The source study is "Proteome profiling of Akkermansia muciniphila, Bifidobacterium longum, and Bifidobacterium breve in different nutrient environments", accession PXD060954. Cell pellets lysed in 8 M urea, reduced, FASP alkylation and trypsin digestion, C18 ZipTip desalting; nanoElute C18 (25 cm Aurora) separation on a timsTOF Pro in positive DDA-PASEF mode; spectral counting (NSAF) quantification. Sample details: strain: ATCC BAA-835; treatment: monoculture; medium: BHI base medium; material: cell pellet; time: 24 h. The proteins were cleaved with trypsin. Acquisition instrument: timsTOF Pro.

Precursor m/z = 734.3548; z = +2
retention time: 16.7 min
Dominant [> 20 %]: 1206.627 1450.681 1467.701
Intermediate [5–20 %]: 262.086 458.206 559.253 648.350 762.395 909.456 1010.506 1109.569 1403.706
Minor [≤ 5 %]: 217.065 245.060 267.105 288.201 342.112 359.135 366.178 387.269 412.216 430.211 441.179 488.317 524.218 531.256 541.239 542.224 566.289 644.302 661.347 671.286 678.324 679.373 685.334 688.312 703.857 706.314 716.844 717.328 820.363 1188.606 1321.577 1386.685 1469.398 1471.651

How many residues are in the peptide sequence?
Length: 12 residues.

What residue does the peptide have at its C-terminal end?
Arginine, symbol R.

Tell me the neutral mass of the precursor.
The m/z less the proton mass (1.00728), all multiplied by 2, is 1466.695 Da.

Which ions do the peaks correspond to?
| m/z | ion |
|---|---|
| 288.20 | y2 |
| 387.27 | y3 |
| 488.32 | y4 |
| 648.35 | y5 |
| 762.40 | y6 |
| 909.46 | y7 |
| 1010.51 | y8 |
| 1109.57 | y9 |
| 1206.63 | y10 |
| 262.09 | b2 |
| 359.14 | b3 |
| 458.21 | b4 |
| 559.25 | b5 |
| 706.31 | b6 |
| 820.36 | b7 |
| 1188.61 | y10-H2O |
| 245.06 | b2-NH3 |
| 342.11 | b3-NH3 |
| 441.18 | b4-NH3 |
| 541.24 | b5-H2O |
| 542.22 | b5-NH3 |
| 688.31 | b6-H2O |
| 430.21 | a4 |
| 531.26 | a5 |
| 678.32 | a6 |
| 1467.70 | prec |
| 412.22 | int(NPVT) |

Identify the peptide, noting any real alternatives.
1. M[+15.9949]NPVTFNC[+57.0215]TVLR: 99%

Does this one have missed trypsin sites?
No missed sites.